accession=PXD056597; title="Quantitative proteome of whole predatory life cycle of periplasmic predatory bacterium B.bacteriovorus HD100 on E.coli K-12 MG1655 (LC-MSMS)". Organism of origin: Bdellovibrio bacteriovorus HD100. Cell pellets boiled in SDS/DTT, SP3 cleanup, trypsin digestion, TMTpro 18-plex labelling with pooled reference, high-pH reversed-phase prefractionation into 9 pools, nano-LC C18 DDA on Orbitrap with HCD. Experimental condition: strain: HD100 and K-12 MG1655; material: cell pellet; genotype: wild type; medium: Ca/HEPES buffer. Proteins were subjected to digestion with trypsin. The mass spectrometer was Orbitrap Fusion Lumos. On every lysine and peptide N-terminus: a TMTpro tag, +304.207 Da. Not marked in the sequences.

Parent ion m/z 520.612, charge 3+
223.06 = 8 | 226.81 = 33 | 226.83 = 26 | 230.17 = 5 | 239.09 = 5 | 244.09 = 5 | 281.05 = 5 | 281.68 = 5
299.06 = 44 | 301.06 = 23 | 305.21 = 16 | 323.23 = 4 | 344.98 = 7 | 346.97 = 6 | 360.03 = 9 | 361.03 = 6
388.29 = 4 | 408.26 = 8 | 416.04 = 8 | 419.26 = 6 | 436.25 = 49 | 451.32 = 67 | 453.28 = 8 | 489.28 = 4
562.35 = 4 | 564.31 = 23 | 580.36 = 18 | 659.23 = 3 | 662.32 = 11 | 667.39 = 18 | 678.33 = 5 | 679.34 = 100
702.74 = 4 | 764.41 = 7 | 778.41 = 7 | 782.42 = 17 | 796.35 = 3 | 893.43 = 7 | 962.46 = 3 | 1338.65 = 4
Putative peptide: MQDVDSEK
Confidence: 99%
Also possible: -
Mods: only the fixed ones | Formula: C53[13C]14H112N12[15N]4O23S | Explained intensity: 61% | Cleavages seen: 7 of 7 | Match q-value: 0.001 | Protein match: Recombinase (Bd2271, Q6MKV6) | Position in protein: 435-442 | Stretches of unproven order: none
Ion assignments:
mz,ion
451.32,y1
580.36,y2
667.39,y3
782.42,y4
436.25,b1
564.31,b2
679.34,b3
778.41,b4
893.43,b5
562.35,y2-H2O
281.68,y2-H2O++
764.41,y4-H2O
662.32,b3-NH3
962.46,b6-H2O
408.26,a1
244.09,internal QD
305.21,intact tag